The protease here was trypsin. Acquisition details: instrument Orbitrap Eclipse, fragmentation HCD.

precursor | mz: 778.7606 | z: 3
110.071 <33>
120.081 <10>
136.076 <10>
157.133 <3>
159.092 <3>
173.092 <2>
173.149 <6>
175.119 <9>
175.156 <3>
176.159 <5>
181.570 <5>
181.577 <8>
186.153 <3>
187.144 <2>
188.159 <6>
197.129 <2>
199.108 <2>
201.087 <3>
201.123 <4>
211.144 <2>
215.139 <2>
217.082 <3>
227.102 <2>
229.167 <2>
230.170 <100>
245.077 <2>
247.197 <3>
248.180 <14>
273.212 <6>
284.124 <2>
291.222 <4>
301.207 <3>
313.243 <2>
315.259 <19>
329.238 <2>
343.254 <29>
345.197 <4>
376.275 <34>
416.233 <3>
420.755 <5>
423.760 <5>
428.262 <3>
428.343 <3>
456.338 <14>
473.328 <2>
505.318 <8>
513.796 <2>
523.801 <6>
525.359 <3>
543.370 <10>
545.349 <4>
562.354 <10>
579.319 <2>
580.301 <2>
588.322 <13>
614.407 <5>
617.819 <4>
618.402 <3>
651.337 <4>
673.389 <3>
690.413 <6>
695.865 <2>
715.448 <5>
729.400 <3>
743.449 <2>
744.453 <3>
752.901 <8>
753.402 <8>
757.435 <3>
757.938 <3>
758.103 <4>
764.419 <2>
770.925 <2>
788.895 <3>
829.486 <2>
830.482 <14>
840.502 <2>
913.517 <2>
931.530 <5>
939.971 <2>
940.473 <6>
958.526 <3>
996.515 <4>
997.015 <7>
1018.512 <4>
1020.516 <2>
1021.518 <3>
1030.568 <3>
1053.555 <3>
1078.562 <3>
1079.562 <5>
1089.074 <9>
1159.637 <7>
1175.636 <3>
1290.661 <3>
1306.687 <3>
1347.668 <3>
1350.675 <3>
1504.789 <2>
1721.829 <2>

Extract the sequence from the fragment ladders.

Precursor: m/z 778.7606; charge: 3+; neutral mass: 2333.260 Da.

y series, read from the C-terminus, starting from water plus a proton (19.018):
y1 376.275: +357.257 = K(+229.16)
y2 562.354: +186.079 = W
y3 690.413: +128.059 = Q
y? 1175.636: +485.223 = unidentified residues
y? 1290.661: +115.025 = D
y? 1504.789: +214.128 = a gap that may be L/I + T (this step gives no order)
MH+ exceeds the last y ion by 829.48, corresponding to unidentified residues

b series (read from the N-terminus; start 1.007, a proton):
b1 343.254: +342.247 = L/I with the terminal +229.16
b2 456.338: +113.084 = L/I
b3 543.370: +87.032 = S
b4 614.407: +71.037 = A
b5 715.448: +101.041 = T
b6 830.482: +115.034 = D
b7 931.530: +101.048 = T
b9 1159.637: +228.107 = a gap that may be D + L/I, or E + V, or M + P (this step gives no order)

The complement of y 1290.661 lies 113.08 from b 931.530: L/I

So far the sequence reads [TMT6plex]-LLSATDTLD{485.223}QWK[TMT6plex], with masses in place of the unread parts. L is written for L/I.

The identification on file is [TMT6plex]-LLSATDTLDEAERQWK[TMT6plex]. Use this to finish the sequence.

485.223 = EAER (calculated 485.223)
Peptide mass: 2333.263 Da (calculated).

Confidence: 99%
Labelled peaks: y1 = 376.275; y2 = 562.354; y3 = 690.413; y4^2 = 423.760; y6^2 = 523.801; y7 = 1175.636; y7^2 = 588.322; y8 = 1290.661; y10 = 1504.789; y10^2 = 752.901; y14^2 = 939.971; y15^2 = 996.515; b1 = 343.254; b2 = 456.338; b3 = 543.370; b4 = 614.407; b5 = 715.448; b6 = 830.482; b7 = 931.530; b9 = 1159.637; y3-17 = 673.389; y4-17 = 829.486; y5-17 = 958.526; y7-18^2 = 579.319; b3-18 = 525.359; b7-18 = 913.517; a1 = 315.259; a2 = 428.343; immonium W = 159.092; intact tag = 230.170; y10^2 isotope = 753.402; y15^2 isotope = 997.015